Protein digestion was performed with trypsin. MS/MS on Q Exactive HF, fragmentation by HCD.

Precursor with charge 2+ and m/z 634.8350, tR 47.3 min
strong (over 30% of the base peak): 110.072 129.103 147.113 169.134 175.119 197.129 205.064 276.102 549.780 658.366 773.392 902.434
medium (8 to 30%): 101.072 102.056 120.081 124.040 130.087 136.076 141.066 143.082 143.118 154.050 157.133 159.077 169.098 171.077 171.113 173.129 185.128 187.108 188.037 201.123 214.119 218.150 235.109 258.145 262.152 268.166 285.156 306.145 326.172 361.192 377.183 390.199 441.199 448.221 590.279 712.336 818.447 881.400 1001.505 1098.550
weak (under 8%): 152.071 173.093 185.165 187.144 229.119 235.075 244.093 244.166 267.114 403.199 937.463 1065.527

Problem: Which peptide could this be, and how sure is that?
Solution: VAPVEDGANIQR
Assignment confidence: almost certain

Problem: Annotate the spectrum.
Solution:
101.07 imm(Q)
102.06 imm(E)
143.12 a_2
171.11 b_2
175.12 y_1
244.09 internal DGA
268.17 b_3
326.17 internal PVE
441.20 internal PVED
549.78 y_10^2+
658.37 y_6
773.39 y_7
902.43 y_8
1001.51 y_9
1098.55 y_10

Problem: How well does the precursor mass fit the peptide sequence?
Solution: m/z (calc) = 634.8333; error = +2.7 ppm.